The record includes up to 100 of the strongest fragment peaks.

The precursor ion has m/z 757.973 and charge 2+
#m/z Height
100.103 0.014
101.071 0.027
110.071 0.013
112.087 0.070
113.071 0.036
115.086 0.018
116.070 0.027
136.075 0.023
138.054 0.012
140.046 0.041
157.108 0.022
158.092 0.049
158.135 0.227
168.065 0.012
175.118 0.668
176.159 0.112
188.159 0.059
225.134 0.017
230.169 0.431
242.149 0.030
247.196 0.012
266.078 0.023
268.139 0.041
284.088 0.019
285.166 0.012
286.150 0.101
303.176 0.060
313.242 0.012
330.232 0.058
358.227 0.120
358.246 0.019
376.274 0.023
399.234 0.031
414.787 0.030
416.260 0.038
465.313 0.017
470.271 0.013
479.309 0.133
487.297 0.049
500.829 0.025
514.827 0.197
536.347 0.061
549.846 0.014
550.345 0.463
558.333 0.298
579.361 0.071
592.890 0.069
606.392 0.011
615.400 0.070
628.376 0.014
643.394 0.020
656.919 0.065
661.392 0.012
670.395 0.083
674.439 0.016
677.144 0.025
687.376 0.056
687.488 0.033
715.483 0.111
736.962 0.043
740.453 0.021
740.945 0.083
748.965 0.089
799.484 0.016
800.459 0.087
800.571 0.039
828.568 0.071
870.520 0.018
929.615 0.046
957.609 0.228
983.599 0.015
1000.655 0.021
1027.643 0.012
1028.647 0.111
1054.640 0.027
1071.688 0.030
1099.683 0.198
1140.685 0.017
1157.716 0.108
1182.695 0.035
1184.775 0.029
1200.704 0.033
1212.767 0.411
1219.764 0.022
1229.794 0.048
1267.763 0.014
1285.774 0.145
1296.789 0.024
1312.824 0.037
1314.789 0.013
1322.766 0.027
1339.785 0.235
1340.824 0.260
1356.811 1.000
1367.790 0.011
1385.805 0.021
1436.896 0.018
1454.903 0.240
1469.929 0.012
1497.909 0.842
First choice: [TMT6plex]-QK[TMT6plex]LEAALQR (99%)
PTMs: a TMT 6/10/11-plex tag on the N-terminus and a TMT 6/10/11-plex tag on K2
Intensity explained: 54%
Bonds covered: 8 of 8
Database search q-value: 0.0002
Species: Nematostella vectensis
Neutral mass: 1513.931 Da
Explained peaks: {"y_1": 175.118, "b_6²⁺": 550.345, "whole tag": 230.169, "b_7": 1212.767, "y_5": 558.333, "b_8": 1340.824, "b_4": 957.609, "b_6": 1099.683, "b_5²⁺": 514.827, "b_4²⁺": 479.309, "b_1": 358.227, "b_2": 715.483, "b_5": 1028.647, "y_8": 1157.716, "y_2-NH3": 286.150, "precursor-H2O²⁺": 748.965, "y_7": 800.459, "y_8²⁺": 579.361, "b_3": 828.568, "Imm-R-NH3": 112.087, "y_2": 303.176, "a_1": 330.232, "y_6": 687.376, "y_4": 487.297, "y_1-NH3": 158.092, "a_4": 929.615, "a_3": 800.571, "y_3": 416.260, "a_8": 1312.824, "a_2": 687.488, "y_3-NH3": 399.234, "internal LQ": 242.149, "a_6": 1071.688, "a_7": 1184.775, "Imm-Q": 101.071, "y_1-H2O": 157.108, "a_5": 1000.655, "y_8-NH3": 1140.685, "y_4-NH3": 470.271, "y_2-H2O": 285.166}

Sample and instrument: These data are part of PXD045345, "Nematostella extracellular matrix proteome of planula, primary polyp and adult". Sample species: Nematostella vectensis. The proteins were cleaved with trypsin. Instrument = Q Exactive.